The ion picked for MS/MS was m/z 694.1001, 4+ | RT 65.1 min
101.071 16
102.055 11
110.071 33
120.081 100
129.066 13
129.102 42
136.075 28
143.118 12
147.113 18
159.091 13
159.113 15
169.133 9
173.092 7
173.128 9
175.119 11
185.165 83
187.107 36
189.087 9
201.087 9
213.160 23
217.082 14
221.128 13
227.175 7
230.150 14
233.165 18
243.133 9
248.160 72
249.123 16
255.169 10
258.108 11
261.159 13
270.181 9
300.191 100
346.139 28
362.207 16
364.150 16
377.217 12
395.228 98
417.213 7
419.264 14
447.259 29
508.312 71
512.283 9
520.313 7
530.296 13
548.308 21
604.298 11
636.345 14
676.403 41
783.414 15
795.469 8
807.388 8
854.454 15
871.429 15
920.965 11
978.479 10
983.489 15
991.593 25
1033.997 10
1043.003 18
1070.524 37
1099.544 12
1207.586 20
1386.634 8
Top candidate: no confident match
Precursor neutral mass: 2772.371 Da

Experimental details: The study's record names Homo sapiens and Mycobacterium tuberculosis H37Rv. Proteins were proteolysed with trypsin. The peptides were measured on Q Exactive HF-X.